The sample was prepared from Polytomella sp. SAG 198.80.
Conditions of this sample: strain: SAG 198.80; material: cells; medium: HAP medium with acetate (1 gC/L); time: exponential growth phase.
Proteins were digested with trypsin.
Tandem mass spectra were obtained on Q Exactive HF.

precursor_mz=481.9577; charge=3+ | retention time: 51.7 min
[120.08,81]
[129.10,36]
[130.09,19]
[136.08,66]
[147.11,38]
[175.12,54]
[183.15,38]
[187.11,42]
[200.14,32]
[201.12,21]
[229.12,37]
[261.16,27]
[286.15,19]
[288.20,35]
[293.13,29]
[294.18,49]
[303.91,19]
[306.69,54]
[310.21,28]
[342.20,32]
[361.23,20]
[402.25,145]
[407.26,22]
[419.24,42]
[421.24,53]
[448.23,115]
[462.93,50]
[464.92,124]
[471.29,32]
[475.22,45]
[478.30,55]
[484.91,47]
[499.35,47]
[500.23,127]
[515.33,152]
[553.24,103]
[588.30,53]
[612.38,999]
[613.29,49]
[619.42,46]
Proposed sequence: VELLTYLPIVQR - almost certain
PTMs: none | Formula: C68H114N16O18 | Matched intensity: 52% | Precursor neutral mass: 1442.851 Da | Order not shown by the fragments: V1-E2, L4-L7, V10-Q11
Fragment matches: 175.12 y1, 402.25 y3, 515.33 y4, 612.38 y5, 306.69 y5(2+), 229.12 b2, 342.20 b3, 286.15 y2-17, 201.12 a2, 310.21 int(PIV), 136.08 imm. Y